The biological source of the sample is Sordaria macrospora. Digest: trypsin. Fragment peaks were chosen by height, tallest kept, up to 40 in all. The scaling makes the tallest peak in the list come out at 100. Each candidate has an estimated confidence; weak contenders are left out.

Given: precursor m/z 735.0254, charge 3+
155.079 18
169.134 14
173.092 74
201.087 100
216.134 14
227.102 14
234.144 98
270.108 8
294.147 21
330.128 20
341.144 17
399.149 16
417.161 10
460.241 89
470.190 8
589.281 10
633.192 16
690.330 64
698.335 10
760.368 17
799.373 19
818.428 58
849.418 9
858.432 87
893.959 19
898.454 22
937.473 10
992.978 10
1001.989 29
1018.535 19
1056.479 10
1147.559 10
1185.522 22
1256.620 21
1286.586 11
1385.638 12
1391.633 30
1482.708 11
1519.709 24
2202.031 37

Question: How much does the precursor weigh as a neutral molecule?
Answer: The m/z less the proton mass (1.00728), all multiplied by 3, is 2202.054 Da.

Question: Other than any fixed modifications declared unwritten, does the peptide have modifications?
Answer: No, none to report.

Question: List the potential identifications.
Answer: AEESAPVKDEETVKTEPESK, near certain

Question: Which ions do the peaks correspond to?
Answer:
  234.144 y2
  460.241 y4
  589.281 y5
  690.330 y6
  818.428 y7
  1018.535 y9
  1391.633 y12
  760.368 y13^2
  858.432 y15^2
  893.959 y16^2
  937.473 y17^2
  1001.989 y18^2
  201.087 b2
  330.128 b3
  417.161 b4
  1056.479 b10
  1185.522 b11
  1286.586 b12
  1385.638 b13
  216.134 y2-H2O
  849.418 y15-H2O^2
  992.978 y18-H2O^2
  399.149 b4-H2O
  470.190 b5-H2O
  799.373 b15-NH3^2
  173.092 a2
  227.102 int EP
  698.335 int PVKDEE

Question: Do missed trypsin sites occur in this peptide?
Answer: 2, namely after K8 and K14.

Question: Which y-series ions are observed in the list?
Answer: y2, y4, y5, y6, y7, y9, y12, y13, y15, y16, y17 and y18.

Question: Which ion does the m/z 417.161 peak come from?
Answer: mz=417.161; ion=b4; description=the first 4 residues (AEES), charge 1+